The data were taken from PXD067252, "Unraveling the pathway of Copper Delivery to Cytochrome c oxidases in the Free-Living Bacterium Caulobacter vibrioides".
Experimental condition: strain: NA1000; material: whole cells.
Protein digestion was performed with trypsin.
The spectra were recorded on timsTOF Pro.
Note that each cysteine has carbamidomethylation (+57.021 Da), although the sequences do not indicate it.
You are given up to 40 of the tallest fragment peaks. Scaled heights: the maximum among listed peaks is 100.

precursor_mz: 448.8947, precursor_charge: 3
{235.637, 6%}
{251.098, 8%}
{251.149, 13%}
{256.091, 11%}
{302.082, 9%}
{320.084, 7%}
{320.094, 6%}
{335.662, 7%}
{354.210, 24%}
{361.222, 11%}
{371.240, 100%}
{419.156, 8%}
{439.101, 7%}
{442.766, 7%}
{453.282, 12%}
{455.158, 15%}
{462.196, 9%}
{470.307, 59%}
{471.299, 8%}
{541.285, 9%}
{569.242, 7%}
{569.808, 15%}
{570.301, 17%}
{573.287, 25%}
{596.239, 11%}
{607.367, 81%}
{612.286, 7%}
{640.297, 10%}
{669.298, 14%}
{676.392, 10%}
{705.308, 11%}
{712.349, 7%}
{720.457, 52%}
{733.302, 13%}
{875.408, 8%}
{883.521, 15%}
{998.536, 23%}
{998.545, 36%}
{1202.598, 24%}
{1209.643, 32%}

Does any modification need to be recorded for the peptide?
Yes, it is modified: oxidation on M4.

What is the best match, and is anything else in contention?
AAGM[Oxidation]DYLHVPVR
P(correct): 99%

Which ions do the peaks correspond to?
371.240 -> y(3), 607.367 -> y(5), 470.307 -> y(4), 720.457 -> y(6), 998.545 -> y(8), 1209.643 -> y(11)-CH4SO, 573.287 -> y(9)²⁺, 1202.598 -> y(10), 354.210 -> y(3)-NH3, 883.521 -> y(7), 251.149 -> int LH, 453.282 -> y(4)-NH3, 320.094 -> int GM[Oxidation]D

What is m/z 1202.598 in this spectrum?
The peak at m/z 1202.598 is y(10): the last 10 residues (GMDYLHVPVR), charge 1+.